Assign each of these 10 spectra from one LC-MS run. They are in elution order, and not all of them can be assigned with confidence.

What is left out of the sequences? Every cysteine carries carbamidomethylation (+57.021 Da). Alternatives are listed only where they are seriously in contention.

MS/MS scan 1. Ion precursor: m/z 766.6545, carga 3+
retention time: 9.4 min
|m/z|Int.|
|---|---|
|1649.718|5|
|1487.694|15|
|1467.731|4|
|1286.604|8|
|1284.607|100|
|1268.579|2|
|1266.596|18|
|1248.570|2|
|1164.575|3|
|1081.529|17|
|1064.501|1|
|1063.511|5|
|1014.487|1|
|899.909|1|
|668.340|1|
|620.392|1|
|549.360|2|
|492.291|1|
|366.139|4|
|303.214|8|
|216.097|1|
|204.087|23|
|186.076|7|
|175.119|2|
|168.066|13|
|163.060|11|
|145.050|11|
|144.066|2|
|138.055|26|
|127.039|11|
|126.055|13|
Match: no peptide assigned

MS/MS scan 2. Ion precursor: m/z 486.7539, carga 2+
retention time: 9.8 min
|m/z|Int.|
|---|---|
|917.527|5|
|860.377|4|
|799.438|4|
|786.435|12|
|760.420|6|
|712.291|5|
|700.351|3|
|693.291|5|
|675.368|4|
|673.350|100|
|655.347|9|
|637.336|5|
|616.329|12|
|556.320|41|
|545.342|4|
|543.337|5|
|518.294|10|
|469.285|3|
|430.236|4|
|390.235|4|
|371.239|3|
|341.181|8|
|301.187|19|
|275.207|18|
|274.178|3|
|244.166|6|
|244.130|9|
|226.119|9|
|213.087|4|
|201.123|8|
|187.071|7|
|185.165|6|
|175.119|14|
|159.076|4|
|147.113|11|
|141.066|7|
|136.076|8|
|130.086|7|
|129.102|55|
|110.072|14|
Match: unknown

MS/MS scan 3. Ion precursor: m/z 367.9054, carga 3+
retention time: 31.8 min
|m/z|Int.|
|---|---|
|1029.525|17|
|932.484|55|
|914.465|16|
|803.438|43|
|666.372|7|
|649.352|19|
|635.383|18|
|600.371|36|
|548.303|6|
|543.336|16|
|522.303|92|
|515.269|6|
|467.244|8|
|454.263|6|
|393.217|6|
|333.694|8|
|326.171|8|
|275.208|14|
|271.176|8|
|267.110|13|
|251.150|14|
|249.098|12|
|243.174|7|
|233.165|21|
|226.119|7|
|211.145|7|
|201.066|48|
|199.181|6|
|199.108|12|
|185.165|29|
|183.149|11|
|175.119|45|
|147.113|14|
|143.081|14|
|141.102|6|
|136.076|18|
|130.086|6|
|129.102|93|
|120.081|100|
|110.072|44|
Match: none found

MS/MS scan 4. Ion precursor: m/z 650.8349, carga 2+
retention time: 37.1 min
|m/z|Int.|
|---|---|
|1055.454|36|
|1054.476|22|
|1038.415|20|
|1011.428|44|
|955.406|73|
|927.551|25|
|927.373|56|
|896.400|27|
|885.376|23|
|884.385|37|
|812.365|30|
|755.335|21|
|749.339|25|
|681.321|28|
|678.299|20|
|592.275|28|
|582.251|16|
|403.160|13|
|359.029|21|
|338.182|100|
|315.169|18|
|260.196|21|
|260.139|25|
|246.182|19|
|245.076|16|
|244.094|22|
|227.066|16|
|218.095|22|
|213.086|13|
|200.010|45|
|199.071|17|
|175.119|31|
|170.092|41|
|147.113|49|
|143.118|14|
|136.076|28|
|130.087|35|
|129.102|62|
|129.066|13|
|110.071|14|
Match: EDEPDTIQILK (high)
Chemical formula: C56H93N13O22 | Calculated monoisotopic mass: 1299.6558 Da | Error: -0.4 ppm | Order not fixed by the main ion series: E1-D2, P4-I9
Explained peaks: y1-H2O at 129.10, y1-NH3 at 130.09, y1 at 147.11, b2-H2O at 227.07, b2 at 245.08, y2 at 260.20, y8 at 927.55

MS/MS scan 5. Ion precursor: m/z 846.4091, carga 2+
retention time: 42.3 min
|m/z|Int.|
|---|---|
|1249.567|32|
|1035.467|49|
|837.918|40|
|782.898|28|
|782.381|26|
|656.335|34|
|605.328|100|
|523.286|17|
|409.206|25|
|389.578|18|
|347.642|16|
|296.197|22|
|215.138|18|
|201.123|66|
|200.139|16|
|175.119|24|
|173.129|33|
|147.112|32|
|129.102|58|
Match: VTIEDVNDNSPVFDK (high)
Chemical formula: C73H114N18O28 | Calculated monoisotopic mass: 1690.8050 Da | Error: -0.8 ppm | Order not fixed by the main ion series: V1-T2, I3-E4, D5-V6, N7-S10, P11-V12, F13-D14
Explained peaks: y1-H2O at 129.10, y1 at 147.11, a2 at 173.13, b2 at 201.12, internal TI at 215.14, b3-H2O at 296.20, y3 at 409.21, y5 at 605.33, y9 at 1035.47, y11 at 1249.57

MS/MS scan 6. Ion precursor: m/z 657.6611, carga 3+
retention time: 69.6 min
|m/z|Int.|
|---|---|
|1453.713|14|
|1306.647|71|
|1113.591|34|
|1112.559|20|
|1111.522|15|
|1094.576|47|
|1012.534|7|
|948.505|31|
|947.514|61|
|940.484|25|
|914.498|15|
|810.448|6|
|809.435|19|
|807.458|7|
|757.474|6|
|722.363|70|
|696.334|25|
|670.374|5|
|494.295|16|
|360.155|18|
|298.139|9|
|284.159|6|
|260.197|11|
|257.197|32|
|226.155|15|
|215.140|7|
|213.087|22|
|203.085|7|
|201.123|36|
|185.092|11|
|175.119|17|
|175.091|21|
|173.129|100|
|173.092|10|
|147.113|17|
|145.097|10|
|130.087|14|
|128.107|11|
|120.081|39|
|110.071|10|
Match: DSITTFPDFPKPGVMYR (high)
Chemical formula: C91H135N21O26S | Calculated monoisotopic mass: 1969.9608 Da | Error: +0.3 ppm | Order not fixed by the main ion series: D1-T5, P7-D8, P10-K11, P12-Y16
Explained peaks: Imm-F at 120.08, y1 at 175.12, b3-H2O at 298.14, internal FPD at 360.16, y6 at 722.36, y8 at 947.51, y9 at 1094.58, y11 at 1306.65, y12 at 1453.71

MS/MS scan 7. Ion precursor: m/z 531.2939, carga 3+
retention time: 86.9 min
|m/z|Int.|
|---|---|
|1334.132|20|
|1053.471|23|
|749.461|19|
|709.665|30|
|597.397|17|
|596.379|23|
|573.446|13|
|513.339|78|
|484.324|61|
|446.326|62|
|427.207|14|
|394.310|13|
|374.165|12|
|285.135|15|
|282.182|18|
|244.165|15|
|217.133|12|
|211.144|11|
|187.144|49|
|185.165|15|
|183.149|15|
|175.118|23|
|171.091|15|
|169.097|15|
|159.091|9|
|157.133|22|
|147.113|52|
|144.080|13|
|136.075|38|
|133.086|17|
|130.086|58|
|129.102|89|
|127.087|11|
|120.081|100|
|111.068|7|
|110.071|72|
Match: none found

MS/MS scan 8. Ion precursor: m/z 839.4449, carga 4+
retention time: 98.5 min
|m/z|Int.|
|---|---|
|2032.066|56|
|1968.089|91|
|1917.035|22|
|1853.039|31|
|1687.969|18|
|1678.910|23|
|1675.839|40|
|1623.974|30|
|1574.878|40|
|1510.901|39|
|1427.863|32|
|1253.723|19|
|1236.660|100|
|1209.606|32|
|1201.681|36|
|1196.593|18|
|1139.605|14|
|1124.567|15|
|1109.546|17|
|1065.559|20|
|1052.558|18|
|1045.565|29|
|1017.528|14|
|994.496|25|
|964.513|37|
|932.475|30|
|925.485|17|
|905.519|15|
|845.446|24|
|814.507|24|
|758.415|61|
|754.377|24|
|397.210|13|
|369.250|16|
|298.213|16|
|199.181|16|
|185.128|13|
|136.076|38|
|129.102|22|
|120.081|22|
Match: unknown

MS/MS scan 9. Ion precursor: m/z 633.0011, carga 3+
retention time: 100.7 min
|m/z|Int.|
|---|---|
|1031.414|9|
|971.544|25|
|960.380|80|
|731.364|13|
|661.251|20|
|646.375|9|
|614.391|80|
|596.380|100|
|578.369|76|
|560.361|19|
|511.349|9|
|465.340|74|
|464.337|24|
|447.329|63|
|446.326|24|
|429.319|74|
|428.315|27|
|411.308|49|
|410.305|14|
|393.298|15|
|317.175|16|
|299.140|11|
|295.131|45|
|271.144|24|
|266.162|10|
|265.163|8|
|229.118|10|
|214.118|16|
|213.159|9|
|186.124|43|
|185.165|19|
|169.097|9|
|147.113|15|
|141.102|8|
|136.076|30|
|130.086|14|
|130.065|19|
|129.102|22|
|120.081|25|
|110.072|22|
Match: unassigned

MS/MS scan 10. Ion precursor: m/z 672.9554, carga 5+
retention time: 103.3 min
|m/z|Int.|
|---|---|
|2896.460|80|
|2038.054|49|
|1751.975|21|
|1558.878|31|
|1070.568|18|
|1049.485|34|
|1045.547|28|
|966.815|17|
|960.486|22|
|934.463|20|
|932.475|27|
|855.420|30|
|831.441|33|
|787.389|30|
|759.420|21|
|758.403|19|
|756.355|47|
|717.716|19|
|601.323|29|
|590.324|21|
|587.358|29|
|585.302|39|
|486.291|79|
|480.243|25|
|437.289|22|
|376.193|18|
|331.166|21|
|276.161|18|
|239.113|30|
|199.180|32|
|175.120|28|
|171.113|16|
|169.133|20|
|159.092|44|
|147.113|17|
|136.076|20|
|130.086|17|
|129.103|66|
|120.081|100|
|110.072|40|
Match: none found
Seems to contain ions of: FVEPPDAVLDFWDPIEK, charge 3, m/z 673.00; its peaks: y1 at 147.11, y4 at 486.29, y5 at 601.32, b7 at 756.36, b8 at 855.42, y7 at 934.46

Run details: Sampled organism(s): Apis mellifera. The study asks why honey bees selected for royal jelly production raise far more queens, focusing on sensory differences in nurse bees. Antennal proteomes of nurse bees from unselected Italian bees and royal jelly bees (3 colonies each) were compared by label-free quantification. Protease used: trypsin. Data acquired on Q Exactive.